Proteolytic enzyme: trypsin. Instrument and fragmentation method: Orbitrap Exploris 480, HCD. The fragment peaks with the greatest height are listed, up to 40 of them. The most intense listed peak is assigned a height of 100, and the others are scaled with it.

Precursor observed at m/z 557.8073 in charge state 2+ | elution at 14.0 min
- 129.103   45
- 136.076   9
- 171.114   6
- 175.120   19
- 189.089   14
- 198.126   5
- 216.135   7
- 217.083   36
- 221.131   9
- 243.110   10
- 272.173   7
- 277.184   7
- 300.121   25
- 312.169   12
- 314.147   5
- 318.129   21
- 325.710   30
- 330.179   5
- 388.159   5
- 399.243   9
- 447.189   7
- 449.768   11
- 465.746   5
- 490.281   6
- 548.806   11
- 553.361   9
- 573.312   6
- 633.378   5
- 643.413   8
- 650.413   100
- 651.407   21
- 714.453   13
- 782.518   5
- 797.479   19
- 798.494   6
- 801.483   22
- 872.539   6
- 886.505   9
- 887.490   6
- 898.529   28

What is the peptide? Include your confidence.
1) SETFPHLKR - high

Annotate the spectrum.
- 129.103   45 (?)
- 136.076   9 (?)
- 171.114   6 (?)
- 175.120   19 (y1)
- 189.089   14 (a2)
- 198.126   5 (?)
- 216.135   7 (?)
- 217.083   36 (b2)
- 221.131   9 (?)
- 243.110   10 (?)
- 272.173   7 (?)
- 277.184   7 (y4^2)
- 300.121   25 (b3-18)
- 312.169   12 (?)
- 314.147   5 (?)
- 318.129   21 (b3)
- 325.710   30 (y5^2)
- 330.179   5 (?)
- 388.159   5 (?)
- 399.243   9 (y6^2)
- 447.189   7 (b4-18)
- 449.768   11 (y7^2)
- 465.746   5 (?)
- 490.281   6 (?)
- 548.806   11 (parent-18^2)
- 553.361   9 (y4)
- 573.312   6 (?)
- 633.378   5 (y5-17)
- 643.413   8 (?)
- 650.413   100 (y5)
- 651.407   21 (?)
- 714.453   13 (?)
- 782.518   5 (?)
- 797.479   19 (y6)
- 798.494   6 (?)
- 801.483   22 (?)
- 872.539   6 (?)
- 886.505   9 (?)
- 887.490   6 (?)
- 898.529   28 (y7)

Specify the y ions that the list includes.
y1, y4, y5, y6 and y7.

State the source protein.
AMP-binding protein (C3Y92_09035, A0A4P6HJQ8, Solidesulfovibrio carbinolicus), residues 145 to 153.

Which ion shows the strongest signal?
m/z 650.413 = y5; the last 5 residues (PHLKR), charge 1+.